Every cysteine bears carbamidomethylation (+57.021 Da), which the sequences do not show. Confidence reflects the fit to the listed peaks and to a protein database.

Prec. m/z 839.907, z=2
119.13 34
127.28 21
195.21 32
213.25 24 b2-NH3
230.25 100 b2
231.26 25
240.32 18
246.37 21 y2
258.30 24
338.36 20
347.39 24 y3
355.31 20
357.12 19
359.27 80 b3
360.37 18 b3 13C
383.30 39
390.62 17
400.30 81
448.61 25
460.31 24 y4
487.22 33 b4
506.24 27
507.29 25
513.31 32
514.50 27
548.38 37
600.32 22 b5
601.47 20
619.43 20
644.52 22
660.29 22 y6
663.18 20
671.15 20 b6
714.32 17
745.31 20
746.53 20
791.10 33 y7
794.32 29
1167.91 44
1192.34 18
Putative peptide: TQEQLASEMAELTAR isolated at M+1 [good]
Theoretical neutral mass: 1676.8039 Da; Matched intensity: 36%; Bond coverage: 10 of 14; Protein: Moesin (Msn, P26041); Position in protein: 413-427; Organism: Mus musculus; Neutral mass: 1677.799 Da (M+1 peak)

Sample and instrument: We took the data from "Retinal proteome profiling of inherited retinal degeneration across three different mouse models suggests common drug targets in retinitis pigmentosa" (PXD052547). Sample from Mus musculus. Sample conditions: material: retina; genotype: RhoP23H/WT heterozygous; health: retinitis pigmentosa model (autosomal dominant). The proteins had been digested by trypsin. Note that the data were acquired on Orbitrap Fusion Lumos with HCD fragmentation. Fragments were measured at unit resolution, so match them within 0.5 m/z.